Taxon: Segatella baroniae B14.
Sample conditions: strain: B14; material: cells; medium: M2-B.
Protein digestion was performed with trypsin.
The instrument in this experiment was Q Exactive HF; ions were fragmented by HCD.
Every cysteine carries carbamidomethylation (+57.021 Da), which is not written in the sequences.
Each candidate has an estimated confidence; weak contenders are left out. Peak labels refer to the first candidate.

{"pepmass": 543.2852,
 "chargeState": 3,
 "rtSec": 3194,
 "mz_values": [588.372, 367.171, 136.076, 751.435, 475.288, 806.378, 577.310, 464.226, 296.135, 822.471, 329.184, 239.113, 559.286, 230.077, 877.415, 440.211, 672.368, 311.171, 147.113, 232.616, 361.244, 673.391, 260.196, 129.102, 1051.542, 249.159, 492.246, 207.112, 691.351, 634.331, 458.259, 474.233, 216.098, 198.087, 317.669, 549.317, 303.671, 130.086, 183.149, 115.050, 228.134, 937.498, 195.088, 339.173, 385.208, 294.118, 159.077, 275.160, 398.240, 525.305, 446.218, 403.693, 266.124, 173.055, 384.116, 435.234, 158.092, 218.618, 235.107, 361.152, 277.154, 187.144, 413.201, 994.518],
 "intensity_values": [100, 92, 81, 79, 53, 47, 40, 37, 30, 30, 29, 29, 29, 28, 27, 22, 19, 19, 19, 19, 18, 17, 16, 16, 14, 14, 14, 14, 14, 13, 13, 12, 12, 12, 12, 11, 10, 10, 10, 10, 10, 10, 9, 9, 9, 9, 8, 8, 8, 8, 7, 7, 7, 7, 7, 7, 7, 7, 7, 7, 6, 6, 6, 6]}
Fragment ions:
ion	m/z
y1+	147.113
y2+	260.196
y3+	361.244
y4+	475.288
y5+	588.372
y6+	751.435
y7+	822.471
y8+	937.498
y9+	994.518
y10+	1051.542
b2+	239.113
b3+	296.135
b4+	367.171
b5+	464.226
b5++	232.616
b6+	577.310
b7+	634.331
b7++	317.669
b8+	691.351
b9+	806.378
b9++	403.693
b10+	877.415
y1-H2O+	129.102
y1-NH3+	130.086
y4-NH3+	458.259
b5-H2O+	446.218
a6+	549.317
int. GG	115.050
int. GD	173.055
int. HG	195.088
int. NT-H2O	198.087
int. AY-CO	207.112
int. NT	216.098
int. IN	228.134
int. GGD	230.077
int. AY	235.107
int. YI-CO	249.159
int. HGA	266.124
int. YI	277.154
int. INT-H2O	311.171
int. INT	329.184
int. PLGGD	440.211
int. YINT	492.246
imm Y	136.076
Peptide matches:
#1 THGAPLGGDAYINTIK	very strong, 99%
Calculated monoisotopic mass: 1626.8366 Da
Precursor error: -1.7 ppm
Matched intensity: 84%
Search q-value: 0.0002
From protein: transketolase (tkt, D8DYQ1)
Position in protein: 257-272
Measured neutral mass: 1626.834 Da
Residues whose order the peaks leave open: T1-H2